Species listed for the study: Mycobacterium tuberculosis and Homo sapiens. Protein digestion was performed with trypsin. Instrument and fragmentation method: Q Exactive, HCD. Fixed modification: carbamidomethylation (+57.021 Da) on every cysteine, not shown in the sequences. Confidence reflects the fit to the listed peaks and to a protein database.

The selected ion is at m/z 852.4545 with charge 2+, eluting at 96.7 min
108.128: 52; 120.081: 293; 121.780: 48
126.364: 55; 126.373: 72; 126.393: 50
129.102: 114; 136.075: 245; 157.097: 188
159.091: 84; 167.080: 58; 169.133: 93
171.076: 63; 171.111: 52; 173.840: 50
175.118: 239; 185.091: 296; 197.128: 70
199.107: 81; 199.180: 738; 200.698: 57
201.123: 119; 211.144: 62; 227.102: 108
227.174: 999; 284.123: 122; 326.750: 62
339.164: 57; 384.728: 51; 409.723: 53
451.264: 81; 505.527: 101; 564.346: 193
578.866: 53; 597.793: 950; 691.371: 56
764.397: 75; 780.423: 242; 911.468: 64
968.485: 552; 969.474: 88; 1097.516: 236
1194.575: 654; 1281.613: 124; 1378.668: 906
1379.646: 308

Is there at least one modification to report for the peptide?
No modification to report.

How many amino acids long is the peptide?
Number of residues: 15.

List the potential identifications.
LLVPSPEGMSEIYLR - secure

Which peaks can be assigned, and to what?
* 136.075 = imm(Y)
* 157.097 = PS-CO internal
* 167.080 = PS-H2O internal
* 169.133 = VP-CO internal
* 175.118 = y1
* 185.091 = PS internal
* 197.128 = VP internal
* 199.107 = PE-CO internal
* 199.180 = a2
* 227.102 = PE internal
* 227.174 = b2
* 284.123 = PEG internal
* 451.264 = y3
* 564.346 = y4
* 597.793 = y10^2+
* 780.423 = y6
* 911.468 = y7
* 968.485 = y8
* 1097.516 = y9
* 1194.575 = y10
* 1281.613 = y11
* 1378.668 = y12

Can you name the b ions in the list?
b2.

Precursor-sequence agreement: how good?
The calculated m/z equals 852.4555; accordingly, the error equals -1.1 ppm.

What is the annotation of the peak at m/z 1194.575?
The m/z 1194.575 peak is y10, meaning the last 10 residues (PEGMSEIYLR), charge 1+.